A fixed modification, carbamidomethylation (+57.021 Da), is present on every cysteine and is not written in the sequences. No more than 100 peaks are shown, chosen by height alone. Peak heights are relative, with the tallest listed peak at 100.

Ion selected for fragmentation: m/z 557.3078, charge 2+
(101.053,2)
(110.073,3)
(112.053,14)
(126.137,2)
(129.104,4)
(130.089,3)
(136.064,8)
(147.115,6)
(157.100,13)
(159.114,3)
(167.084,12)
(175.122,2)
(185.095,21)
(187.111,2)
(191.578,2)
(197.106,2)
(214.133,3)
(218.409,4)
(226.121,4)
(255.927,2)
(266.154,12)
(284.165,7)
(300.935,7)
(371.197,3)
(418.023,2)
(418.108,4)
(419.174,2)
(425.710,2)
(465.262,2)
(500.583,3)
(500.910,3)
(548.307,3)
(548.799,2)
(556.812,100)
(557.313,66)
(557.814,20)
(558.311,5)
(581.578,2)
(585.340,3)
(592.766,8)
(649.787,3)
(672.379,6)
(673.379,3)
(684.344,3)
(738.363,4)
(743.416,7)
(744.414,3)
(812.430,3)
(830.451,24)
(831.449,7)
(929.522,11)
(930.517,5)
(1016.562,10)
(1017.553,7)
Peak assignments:
147.115: y1 +K
585.340: y5
672.379: y6 +S
743.416: y7 +A
830.451: y8 +S
929.522: y9 +V
465.262: y9++
1016.562: y10 +S
185.095: b2 +PS
284.165: b3 +V
371.197: b4 +S
129.104: y1-H2O
130.089: y1-NH3
812.430: y8-H2O
167.084: b2-H2O
266.154: b3-H2O
425.710: b9-H2O++
157.100: a2
548.307: parent-H2O++
548.799: parent-NH3++
159.114: SV-CO internal
187.111: SV internal
110.073: imm H
673.379: y6 M+1
744.414: y7 M+1
831.449: y8 M+1
Peptide call: PSVSASTHTVK - very high
Formula: C47H80N14O17 | Share of listed intensity explained: 38% | Cleavages seen: 7 of 10 | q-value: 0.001 | Precursor neutral mass: 1112.601 Da | Stretches of unproven order: T7-V10

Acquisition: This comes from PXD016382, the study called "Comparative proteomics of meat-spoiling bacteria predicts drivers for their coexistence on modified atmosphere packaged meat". Enzyme used for proteolysis: trypsin. The peptide ions were fragmented by HCD; the mass spectrometer was Q Exactive HF-X.